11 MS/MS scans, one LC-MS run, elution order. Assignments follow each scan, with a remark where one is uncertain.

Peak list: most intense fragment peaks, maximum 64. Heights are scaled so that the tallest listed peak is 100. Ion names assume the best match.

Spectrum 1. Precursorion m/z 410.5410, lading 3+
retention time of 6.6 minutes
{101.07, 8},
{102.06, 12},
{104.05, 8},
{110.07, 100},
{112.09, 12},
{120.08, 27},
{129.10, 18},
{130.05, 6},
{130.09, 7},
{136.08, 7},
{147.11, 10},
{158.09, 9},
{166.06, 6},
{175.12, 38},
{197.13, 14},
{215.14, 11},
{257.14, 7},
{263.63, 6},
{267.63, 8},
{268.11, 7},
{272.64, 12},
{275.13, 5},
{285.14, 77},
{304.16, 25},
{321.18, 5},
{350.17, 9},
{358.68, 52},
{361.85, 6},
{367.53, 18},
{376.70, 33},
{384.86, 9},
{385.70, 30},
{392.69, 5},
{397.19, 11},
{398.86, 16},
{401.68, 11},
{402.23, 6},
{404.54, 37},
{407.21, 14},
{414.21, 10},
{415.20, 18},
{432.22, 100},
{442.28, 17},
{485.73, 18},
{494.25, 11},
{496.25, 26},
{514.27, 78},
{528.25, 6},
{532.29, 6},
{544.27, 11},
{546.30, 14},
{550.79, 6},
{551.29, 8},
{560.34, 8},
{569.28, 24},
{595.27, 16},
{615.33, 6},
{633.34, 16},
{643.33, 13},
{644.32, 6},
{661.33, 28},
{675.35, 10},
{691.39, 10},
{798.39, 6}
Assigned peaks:
m/z 175.12: y_1+
m/z 304.16: y_2+
m/z 432.22: y_3+
m/z 569.28: y_4+
m/z 285.14: y_4++
m/z 358.68: y_5++
m/z 494.25: y_7++
m/z 550.79: y_8++
m/z 367.53: y_8+++
m/z 514.27: b_4+
m/z 661.33: b_5+
m/z 798.39: b_6+
m/z 528.25: b_8++
m/z 158.09: y_1-NH3+
m/z 414.21: y_3-H2O+
m/z 415.20: y_3-NH3+
m/z 350.17: y_5-NH3++
m/z 485.73: y_7-NH3++
m/z 496.25: b_4-H2O+
m/z 643.33: b_5-H2O+
m/z 102.06: a_1+
m/z 215.14: a_2+
m/z 633.34: a_5+
m/z 404.54: precursor-H2O+++
m/z 532.29: internal-IRDF
m/z 101.07: Imm-Q
m/z 110.07: Imm-H
m/z 112.09: Imm-R-NH3
m/z 120.08: Imm-F
Sequence: EIRDFHQER [high]

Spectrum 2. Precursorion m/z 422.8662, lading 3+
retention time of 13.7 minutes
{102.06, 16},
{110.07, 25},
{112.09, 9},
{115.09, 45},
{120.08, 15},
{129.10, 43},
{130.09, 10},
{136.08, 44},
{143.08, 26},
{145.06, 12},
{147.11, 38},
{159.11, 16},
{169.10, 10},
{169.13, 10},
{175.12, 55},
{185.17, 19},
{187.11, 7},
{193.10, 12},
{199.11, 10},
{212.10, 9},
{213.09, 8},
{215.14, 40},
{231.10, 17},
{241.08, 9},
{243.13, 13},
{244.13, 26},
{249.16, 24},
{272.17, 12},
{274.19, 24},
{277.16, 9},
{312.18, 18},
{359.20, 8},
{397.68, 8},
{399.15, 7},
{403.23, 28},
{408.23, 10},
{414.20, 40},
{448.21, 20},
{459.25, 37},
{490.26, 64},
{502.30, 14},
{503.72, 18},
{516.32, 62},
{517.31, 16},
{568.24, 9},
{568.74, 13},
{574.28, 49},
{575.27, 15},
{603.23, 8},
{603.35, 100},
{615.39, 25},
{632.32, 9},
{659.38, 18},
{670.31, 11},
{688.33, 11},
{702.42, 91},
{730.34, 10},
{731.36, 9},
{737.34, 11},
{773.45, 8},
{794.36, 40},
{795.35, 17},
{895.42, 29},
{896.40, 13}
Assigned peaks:
m/z 175.12: y_1+
m/z 312.18: y_2+
m/z 459.25: y_3+
m/z 574.28: y_4+
m/z 737.34: y_5+
m/z 794.36: y_6+
m/z 397.68: y_6++
m/z 895.42: y_7+
m/z 448.21: y_7++
m/z 243.13: b_2+
m/z 503.72: y_8-H2O++
m/z 568.24: y_9-H2O++
m/z 568.74: y_9-NH3++
m/z 215.14: a_2+
m/z 102.06: Imm-E
m/z 110.07: Imm-H
m/z 112.09: Imm-R-NH3
m/z 120.08: Imm-F
m/z 136.08: Imm-Y
Sequence: IEETGYDFHR [high]
Apparently also in the isolation window: SGVLSEVR (2+), giving b_2+ 145.06, b_3+ 244.13, y_2+ 274.19, y_3+ 403.23, y_4+ 490.26, y_5+ 603.35, y_6+ 702.42

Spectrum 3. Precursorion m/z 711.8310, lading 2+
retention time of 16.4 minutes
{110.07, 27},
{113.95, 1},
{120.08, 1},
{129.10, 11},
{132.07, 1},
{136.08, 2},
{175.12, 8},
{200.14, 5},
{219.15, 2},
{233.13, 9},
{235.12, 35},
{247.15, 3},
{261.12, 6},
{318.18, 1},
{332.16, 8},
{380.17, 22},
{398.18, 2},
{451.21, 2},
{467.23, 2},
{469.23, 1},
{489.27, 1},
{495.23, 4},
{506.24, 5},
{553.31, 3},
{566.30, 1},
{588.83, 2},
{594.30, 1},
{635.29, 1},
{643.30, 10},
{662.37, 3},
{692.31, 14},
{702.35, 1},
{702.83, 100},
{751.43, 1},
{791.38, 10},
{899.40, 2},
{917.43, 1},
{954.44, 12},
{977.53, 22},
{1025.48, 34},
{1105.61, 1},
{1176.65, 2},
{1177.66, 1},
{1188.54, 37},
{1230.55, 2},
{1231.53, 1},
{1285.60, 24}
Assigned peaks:
m/z 175.12: y_1+
m/z 506.24: y_4+
m/z 635.29: y_5+
m/z 692.31: y_6+
m/z 791.38: y_7+
m/z 954.44: y_8+
m/z 1025.48: y_9+
m/z 1188.54: y_10+
m/z 1285.60: y_11+
m/z 643.30: y_11++
m/z 235.12: b_2+
m/z 398.18: b_3+
m/z 917.43: b_8+
m/z 380.17: b_3-H2O+
m/z 451.21: b_4-H2O+
m/z 702.83: precursor-H2O++
m/z 233.13: internal-PY-CO
m/z 261.12: internal-PY
m/z 332.16: internal-PYA
m/z 495.23: internal-PYAY
m/z 594.30: internal-PYAYV
m/z 110.07: Imm-H
m/z 136.08: Imm-Y
Sequence: HPYAYVGEMAER [high]

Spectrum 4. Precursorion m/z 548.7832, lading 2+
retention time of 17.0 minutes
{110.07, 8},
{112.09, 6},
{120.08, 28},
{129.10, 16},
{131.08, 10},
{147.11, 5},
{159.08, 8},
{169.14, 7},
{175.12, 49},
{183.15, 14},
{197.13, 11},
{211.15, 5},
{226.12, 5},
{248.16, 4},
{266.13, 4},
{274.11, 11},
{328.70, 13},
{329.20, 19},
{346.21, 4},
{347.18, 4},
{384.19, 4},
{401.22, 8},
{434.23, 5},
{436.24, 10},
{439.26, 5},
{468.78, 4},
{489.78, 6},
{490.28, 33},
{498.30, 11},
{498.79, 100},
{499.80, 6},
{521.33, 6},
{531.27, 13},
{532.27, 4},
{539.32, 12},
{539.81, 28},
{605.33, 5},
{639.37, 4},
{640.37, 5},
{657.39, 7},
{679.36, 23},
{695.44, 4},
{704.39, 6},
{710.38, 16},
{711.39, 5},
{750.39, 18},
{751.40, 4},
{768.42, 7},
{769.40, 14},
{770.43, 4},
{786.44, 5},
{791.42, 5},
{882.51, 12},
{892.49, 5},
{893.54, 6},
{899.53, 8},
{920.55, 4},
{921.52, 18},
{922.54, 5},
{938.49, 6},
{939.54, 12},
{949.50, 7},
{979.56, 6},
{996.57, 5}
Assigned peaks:
m/z 147.11: y_1+
m/z 248.16: y_2+
m/z 434.23: y_4+
m/z 710.38: y_6+
m/z 938.49: y_8+
m/z 159.08: b_2+
m/z 274.11: b_3+
m/z 129.10: y_1-H2O+
m/z 347.18: y_6-NH3++
m/z 131.08: a_2+
Sequence: SADIYLGETK [fairly high]

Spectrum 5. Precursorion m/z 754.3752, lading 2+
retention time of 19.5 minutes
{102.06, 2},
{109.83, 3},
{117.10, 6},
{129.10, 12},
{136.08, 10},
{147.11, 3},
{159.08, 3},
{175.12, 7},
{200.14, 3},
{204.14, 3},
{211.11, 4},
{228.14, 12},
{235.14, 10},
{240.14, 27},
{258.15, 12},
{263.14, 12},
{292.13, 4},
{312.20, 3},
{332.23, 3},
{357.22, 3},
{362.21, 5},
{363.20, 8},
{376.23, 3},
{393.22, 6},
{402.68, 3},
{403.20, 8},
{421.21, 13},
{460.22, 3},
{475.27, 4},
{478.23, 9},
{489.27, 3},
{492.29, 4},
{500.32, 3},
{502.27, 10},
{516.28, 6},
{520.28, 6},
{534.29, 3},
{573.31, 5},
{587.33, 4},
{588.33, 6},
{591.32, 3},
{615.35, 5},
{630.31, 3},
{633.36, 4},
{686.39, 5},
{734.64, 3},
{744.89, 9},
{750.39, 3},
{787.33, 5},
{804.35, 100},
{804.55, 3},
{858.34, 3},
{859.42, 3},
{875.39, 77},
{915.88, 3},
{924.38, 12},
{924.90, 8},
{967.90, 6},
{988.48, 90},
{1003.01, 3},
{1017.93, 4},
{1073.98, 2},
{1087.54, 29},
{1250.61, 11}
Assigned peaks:
m/z 175.12: y_1+
m/z 363.20: y_3+
m/z 478.23: y_4+
m/z 804.35: y_7+
m/z 402.68: y_7++
m/z 875.39: y_8+
m/z 988.48: y_9+
m/z 1087.54: y_10+
m/z 1250.61: y_11+
m/z 159.08: b_2+
m/z 258.15: b_3+
m/z 421.21: b_4+
m/z 520.28: b_5+
m/z 633.36: b_6+
m/z 460.22: y_4-H2O+
m/z 787.33: y_7-NH3+
m/z 240.14: b_3-H2O+
m/z 403.20: b_4-H2O+
m/z 502.27: b_5-H2O+
m/z 615.35: b_6-H2O+
m/z 686.39: b_7-H2O+
m/z 393.22: a_4+
m/z 492.29: a_5+
m/z 235.14: internal-VY-CO
m/z 263.14: internal-VY
m/z 136.08: Imm-Y
Sequence: GTVYVLAPNDDTSR [high]

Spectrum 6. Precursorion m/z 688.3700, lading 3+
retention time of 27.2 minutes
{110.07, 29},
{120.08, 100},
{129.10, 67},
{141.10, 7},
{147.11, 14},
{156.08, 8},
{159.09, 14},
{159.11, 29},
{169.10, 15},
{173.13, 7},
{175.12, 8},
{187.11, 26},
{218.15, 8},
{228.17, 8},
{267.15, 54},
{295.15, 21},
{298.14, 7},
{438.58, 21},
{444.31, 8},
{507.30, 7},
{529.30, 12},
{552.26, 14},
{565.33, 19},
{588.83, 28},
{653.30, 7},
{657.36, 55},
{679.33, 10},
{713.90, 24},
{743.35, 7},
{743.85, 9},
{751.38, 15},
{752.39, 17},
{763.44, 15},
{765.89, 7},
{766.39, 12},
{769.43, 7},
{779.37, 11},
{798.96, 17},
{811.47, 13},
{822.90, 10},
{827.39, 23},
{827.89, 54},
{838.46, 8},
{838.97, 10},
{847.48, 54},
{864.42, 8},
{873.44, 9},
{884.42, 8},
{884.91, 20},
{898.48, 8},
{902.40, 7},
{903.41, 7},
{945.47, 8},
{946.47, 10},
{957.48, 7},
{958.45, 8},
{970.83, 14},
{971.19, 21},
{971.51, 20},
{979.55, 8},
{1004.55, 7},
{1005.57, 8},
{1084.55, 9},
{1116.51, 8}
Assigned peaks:
m/z 147.11: y_1+
m/z 769.43: y_6+
m/z 1084.55: y_8+
m/z 979.55: b_9+
m/z 129.10: y_1-H2O+
m/z 752.39: y_6-NH3+
m/z 110.07: Imm-H
m/z 120.08: Imm-F
m/z 159.09: Imm-W
Sequence: VNLHSFLPAWEIEKDHK [low]

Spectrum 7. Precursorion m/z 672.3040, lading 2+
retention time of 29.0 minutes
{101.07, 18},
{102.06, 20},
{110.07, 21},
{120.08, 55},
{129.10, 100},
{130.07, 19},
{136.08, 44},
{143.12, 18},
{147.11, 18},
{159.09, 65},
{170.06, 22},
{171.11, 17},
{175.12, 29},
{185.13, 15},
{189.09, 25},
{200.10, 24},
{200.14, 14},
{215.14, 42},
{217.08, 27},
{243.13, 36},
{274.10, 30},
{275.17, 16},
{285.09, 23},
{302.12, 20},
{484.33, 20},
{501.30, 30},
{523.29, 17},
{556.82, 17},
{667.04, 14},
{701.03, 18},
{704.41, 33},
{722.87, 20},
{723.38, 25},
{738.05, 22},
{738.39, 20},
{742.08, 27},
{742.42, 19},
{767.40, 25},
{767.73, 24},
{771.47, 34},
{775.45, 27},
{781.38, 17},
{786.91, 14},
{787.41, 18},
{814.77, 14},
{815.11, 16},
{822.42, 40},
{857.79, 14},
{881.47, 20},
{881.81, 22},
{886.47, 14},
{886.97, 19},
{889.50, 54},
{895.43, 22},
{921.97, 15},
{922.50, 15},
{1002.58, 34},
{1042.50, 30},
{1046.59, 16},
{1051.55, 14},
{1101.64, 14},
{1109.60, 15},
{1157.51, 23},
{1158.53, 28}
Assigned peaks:
m/z 147.11: y_1+
m/z 275.17: y_3+
m/z 523.29: y_5+
m/z 781.38: y_7+
m/z 895.43: y_8+
m/z 1042.50: y_9+
m/z 1157.51: y_10+
m/z 302.12: b_2+
m/z 129.10: y_1-H2O+
m/z 200.14: y_2-H2O+
m/z 102.06: Imm-E
m/z 120.08: Imm-F
m/z 159.09: Imm-W
Sequence: WDFNEETFGAK [high]
Apparently also in the isolation window: EIVLNAGYPLVR (2+), giving y_1+ 175.12, b_2+ 243.13, y_4+ 484.33, y_6+ 704.41, y_7+ 775.45, y_8+ 889.50, y_9+ 1002.58

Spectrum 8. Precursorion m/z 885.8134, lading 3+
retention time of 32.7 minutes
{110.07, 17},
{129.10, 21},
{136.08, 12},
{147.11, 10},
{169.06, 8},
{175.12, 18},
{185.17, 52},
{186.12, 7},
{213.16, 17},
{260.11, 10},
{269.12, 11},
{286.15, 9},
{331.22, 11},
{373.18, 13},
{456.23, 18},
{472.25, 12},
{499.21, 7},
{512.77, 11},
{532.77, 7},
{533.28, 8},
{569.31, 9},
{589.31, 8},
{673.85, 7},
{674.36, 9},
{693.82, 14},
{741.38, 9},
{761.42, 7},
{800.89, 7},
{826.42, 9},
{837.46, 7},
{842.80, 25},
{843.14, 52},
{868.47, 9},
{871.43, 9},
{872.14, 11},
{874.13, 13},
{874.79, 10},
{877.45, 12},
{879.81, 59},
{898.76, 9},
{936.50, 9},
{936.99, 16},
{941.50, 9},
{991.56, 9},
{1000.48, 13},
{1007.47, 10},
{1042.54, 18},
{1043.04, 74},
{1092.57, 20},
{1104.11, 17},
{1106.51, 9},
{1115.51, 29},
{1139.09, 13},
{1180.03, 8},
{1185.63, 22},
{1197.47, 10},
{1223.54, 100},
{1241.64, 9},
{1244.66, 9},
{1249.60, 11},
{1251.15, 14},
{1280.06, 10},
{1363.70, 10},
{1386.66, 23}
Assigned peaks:
m/z 175.12: y_1+
m/z 331.22: y_2+
m/z 1104.11: y_20++
m/z 1185.63: y_21++
m/z 842.80: y_22+++
m/z 286.15: b_2+
m/z 456.23: b_7++
m/z 512.77: b_8++
m/z 569.31: b_9++
m/z 741.38: b_13++
m/z 1244.66: y_11-NH3+
m/z 269.12: b_2-NH3+
m/z 879.81: precursor-H2O+++
m/z 110.07: Imm-H
m/z 136.08: Imm-Y
m/z 843.14: y_22+++ iso1
Sequence: ERYPEVHIISGLSNVSFGLPERR [fairly high]

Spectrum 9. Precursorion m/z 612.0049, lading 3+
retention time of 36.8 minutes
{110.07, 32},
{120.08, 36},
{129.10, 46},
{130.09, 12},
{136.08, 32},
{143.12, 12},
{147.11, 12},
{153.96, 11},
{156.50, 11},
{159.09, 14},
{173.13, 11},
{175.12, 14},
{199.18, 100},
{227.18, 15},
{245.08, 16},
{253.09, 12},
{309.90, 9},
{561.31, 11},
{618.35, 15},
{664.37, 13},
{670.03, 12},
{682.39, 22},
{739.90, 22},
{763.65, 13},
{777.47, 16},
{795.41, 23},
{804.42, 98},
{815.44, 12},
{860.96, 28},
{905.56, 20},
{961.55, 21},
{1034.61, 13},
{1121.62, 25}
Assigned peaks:
m/z 147.11: y_1+
m/z 664.37: y_6+
m/z 777.47: y_7+
m/z 905.56: y_8+
m/z 1034.61: y_9+
m/z 1121.62: y_10+
m/z 561.31: y_10++
m/z 682.39: y_12++
m/z 739.90: y_13++
m/z 804.42: y_14++
m/z 860.96: y_15++
m/z 227.18: b_2+
m/z 129.10: y_1-H2O+
m/z 130.09: y_1-NH3+
m/z 795.41: y_14-H2O++
m/z 199.18: a_2+
m/z 245.08: internal-ED
m/z 120.08: Imm-F
Sequence: LIEDELSEKILEGAFK [high]

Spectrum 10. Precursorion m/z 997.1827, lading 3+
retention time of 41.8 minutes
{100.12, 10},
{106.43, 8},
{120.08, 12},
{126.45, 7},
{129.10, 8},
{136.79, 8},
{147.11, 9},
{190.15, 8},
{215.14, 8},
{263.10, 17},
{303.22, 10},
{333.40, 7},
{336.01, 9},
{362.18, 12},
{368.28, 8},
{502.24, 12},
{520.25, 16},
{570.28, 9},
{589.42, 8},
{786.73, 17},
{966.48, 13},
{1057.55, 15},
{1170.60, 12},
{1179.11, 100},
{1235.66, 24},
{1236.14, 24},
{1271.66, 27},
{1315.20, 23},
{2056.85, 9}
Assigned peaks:
m/z 147.11: y_1+
m/z 303.22: y_2+
m/z 1057.55: y_8+
m/z 1179.11: y_20++
m/z 1235.66: y_21++
m/z 263.10: b_2+
m/z 362.18: b_3+
m/z 520.25: b_5+
m/z 129.10: y_1-H2O+
m/z 1170.60: y_20-NH3++
m/z 502.24: b_5-H2O+
m/z 120.08: Imm-F
Sequence: FDVSALPTQVAGEVKDFQPENWLDRK [fairly high]

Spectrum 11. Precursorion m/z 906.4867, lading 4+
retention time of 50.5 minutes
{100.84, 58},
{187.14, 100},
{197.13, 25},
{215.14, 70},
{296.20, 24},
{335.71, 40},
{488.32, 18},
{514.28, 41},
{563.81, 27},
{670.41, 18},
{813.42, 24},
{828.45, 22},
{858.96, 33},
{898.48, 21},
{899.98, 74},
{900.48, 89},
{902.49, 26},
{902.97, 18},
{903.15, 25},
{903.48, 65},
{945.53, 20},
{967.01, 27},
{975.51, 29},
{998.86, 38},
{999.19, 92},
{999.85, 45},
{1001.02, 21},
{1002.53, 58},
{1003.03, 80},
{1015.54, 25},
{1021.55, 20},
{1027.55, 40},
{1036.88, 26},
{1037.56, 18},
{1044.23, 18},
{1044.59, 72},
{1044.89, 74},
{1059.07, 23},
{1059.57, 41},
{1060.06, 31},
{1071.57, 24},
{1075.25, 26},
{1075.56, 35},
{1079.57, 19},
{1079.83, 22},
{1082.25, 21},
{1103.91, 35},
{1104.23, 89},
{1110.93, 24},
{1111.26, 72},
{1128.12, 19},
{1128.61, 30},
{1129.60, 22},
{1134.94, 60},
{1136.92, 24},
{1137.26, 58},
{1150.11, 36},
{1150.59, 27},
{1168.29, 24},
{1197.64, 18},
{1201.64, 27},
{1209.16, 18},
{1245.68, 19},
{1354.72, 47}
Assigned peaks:
m/z 670.41: y_5+
m/z 335.71: y_5++
m/z 563.81: y_9++
m/z 899.98: y_15++
m/z 1071.57: y_18++
m/z 1128.12: y_19++
m/z 1201.64: y_20++
m/z 903.15: y_23+++
m/z 998.86: y_26+++
m/z 1103.91: y_29+++
m/z 1136.92: y_30+++
m/z 215.14: b_2+
m/z 197.13: b_2-H2O+
m/z 296.20: b_3-H2O+
m/z 187.14: a_2+
m/z 900.48: y_15++ iso1
m/z 903.48: y_23+++ iso1
m/z 999.19: y_26+++ iso1
m/z 1104.23: y_29+++ iso1
m/z 1128.61: y_19++ iso1
m/z 1137.26: y_30+++ iso1
Sequence: LTVSDIASEPAHFLTELPYANLNELVDLRPER [fairly high]

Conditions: Source species: Acididesulfobacillus acetoxydans. The sample: strain: DSM 29876; material: cells; medium: anoxic basal medium with glycerol and yeast extract; time: mid-exponential phase; treatment: nitrate as electron acceptor (20 mM nitrate). enzyme=trypsin. Recorded with HCD fragmentation (instrument: Orbitrap Exploris 480).